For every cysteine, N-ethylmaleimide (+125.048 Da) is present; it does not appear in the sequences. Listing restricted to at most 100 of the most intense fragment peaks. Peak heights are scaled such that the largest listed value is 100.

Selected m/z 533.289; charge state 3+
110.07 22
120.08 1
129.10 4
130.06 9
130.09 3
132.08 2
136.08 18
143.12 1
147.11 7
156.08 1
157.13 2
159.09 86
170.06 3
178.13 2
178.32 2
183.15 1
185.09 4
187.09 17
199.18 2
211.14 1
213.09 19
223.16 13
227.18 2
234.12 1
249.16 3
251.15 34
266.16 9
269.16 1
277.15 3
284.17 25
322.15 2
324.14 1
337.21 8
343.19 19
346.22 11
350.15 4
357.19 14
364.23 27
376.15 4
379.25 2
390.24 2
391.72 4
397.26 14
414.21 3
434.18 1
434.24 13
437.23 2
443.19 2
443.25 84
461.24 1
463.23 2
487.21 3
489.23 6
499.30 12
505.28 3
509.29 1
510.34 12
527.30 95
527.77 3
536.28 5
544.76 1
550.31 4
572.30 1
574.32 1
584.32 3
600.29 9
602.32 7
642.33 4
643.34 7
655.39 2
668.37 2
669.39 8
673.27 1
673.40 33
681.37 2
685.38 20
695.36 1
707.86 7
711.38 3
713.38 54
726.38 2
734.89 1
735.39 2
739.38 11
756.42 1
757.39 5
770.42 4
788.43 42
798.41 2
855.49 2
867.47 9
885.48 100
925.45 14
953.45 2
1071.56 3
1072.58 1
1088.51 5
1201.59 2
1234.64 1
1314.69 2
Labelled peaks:
885.48,y(7)
527.30,b(4)
159.09,Imm-W
443.25,y(7)^2
713.38,b(5)
788.43,y(6)
251.15,b(2)
673.40,y(5)
364.23,b(3)
284.17,y(2)
110.07,Imm-H
685.38,a(5)
213.09,internal-PD
136.08,Imm-Y
925.45,b(7)
357.19,b(5)^2
397.26,y(3)
434.24,y(7)-H2O^2
223.16,a(2)
499.30,a(4)
510.34,y(4)
739.38,internal-PDYLIH
346.22,b(3)-H2O
266.16,y(2)-H2O
867.47,y(7)-H2O
337.21,y(5)^2
147.11,y(1)
602.32,internal-PDYLI
489.23,internal-PDYL
1088.51,b(8)
536.28,y(8)^2
770.42,y(6)-H2O
376.15,internal-PDY
185.09,internal-PD-CO
129.10,y(1)-H2O
350.15,internal-YW
527.77,y(8)-NH3^2
130.09,y(1)-NH3
249.16,internal-IY-CO
1071.56,y(8)
277.15,internal-IY
463.23,b(7)^2
1314.69,b(10)
227.18,internal-LI
390.24,internal-LIY
199.18,internal-LI-CO
322.15,internal-YW-CO
726.38,b(11)^2
509.29,b(4)-H2O
695.36,b(5)-H2O
544.76,b(8)^2
Proposed peptide: HLIYWPDYLIHK (high)
Calculated mass: 1596.8453 Da
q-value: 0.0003
Protein's organism: Rhodotorula toruloides
Observed mass: 1596.845 Da

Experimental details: Organisms in this study: Yarrowia lipolytica and Rhodotorula toruloides. Cleavage enzyme: trypsin. Peptides were fragmented with HCD.